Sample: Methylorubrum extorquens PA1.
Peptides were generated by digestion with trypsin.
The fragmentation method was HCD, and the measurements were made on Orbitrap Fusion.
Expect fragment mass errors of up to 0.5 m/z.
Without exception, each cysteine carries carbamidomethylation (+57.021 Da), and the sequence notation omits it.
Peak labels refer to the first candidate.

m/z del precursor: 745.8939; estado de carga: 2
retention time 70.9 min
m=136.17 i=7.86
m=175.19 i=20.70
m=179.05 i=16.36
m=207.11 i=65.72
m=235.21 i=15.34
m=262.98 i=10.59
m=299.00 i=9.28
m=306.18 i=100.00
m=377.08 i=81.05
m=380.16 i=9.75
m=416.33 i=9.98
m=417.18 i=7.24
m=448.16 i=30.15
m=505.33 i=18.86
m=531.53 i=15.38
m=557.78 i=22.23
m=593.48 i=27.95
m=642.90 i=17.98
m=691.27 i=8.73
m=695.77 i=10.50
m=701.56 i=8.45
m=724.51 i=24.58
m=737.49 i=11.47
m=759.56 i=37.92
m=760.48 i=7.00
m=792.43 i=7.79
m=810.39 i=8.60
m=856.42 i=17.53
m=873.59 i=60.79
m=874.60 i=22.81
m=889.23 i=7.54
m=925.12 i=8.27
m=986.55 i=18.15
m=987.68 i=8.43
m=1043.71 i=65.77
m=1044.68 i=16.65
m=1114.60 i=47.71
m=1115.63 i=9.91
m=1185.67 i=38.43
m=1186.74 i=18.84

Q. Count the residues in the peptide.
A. 13 residues.

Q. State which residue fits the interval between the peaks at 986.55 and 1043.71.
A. They sit 57.16 apart, and that matches glycine (G) (residue mass 57.02).

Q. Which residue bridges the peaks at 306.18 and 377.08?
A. The separation is 70.90, consistent with alanine (A) at residue mass 71.04.

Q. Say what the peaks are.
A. 175.19 [y(1)+ +R]; 416.33 [y(3)+ +LK]; 531.53 [y(4)+ +D]; 759.56 [y(6)+ +PM]; 380.16 [y(6)++]; 873.59 [y(7)+ +N]; 986.55 [y(8)+ +I]; 1043.71 [y(9)+ +G]; 1114.60 [y(10)+ +A]; 557.78 [y(10)++]; 1185.67 [y(11)+ +A]; 593.48 [y(11)++]; 642.90 [y(12)++ +V]; 207.11 [b(1)+ +[Carbamyl]-Y]; 306.18 [b(2)+ +V]; 377.08 [b(3)+ +A]; 448.16 [b(4)+ +A]; 505.33 [b(5)+ +G]; 856.42 [y(7)-NH3+]; 179.05 [a(1)+]; 136.17 [Imm-Y]; 760.48 [y(6)+ isotope]; 874.60 [y(7)+ isotope]; 987.68 [y(8)+ isotope]; 1044.68 [y(9)+ isotope]; 1115.63 [y(10)+ isotope]; 1186.74 [y(11)+ isotope]

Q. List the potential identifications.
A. [Carbamyl]-YVAAGINPMDLKR
Est. probability: 90%
Alternative assignments: none

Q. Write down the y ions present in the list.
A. y1, y3, y4, y6, y7, y8, y9, y10, y11 and y12.

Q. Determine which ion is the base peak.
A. What appears at m/z 306.18 is b(2)+, namely the first 2 residues (YV), charge 1+.

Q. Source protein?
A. Chaperonin GroEL (groEL, A0A1S1NYT7), residues 106 to 118 (not unique: other genes encoding it, 2).